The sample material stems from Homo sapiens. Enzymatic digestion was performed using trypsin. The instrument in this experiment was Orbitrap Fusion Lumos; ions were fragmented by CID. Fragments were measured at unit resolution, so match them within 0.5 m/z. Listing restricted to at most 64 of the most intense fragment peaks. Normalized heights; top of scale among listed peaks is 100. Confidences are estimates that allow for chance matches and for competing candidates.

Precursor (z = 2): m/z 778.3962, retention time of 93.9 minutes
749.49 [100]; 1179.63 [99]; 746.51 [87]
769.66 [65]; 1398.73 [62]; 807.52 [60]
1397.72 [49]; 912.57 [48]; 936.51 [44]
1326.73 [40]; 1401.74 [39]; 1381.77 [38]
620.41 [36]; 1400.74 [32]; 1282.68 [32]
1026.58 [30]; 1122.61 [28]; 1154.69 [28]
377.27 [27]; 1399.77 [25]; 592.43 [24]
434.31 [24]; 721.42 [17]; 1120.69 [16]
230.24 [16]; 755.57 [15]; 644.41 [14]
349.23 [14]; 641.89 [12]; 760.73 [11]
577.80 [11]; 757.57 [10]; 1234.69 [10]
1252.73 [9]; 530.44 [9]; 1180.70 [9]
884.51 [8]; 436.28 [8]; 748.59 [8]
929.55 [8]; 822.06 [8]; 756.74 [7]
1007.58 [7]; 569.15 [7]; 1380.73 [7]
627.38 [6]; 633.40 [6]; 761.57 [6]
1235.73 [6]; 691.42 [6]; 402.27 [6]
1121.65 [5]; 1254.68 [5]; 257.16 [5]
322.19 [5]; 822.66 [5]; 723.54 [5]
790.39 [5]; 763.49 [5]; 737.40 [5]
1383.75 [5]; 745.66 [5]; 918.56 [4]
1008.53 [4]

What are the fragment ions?
402.27  y3+ +QVR
530.44  y4+ +Q
644.41  y5+ +N
807.52  y6+ +Y
936.51  y7+ +E
1122.61  y8+ +W
1179.63  y9+ +G
377.27  b1+ +(+229.16)-F
434.31  b2+ +G
620.41  b3+ +W
749.49  b4+ +E
912.57  b5+ +Y
1026.58  b6+ +N
1154.69  b7+ +Q
1282.68  b8+ +Q
1381.77  b9+ +V
257.16  y2-NH3+
627.38  y5-NH3+
790.39  y6-NH3+
918.56  y7-H2O+
349.23  a1+
592.43  a3+
721.42  a4+
884.51  a5+
1254.68  a8+
769.66  p-H2O++
1180.70  y9+ M+1

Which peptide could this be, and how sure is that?
(+229.16)-FGWEYNQQVR
Certainty: firm

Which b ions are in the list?
b1, b2, b3, b4, b5, b6, b7, b8 and b9.

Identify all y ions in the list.
y3, y4, y5, y6, y7, y8 and y9.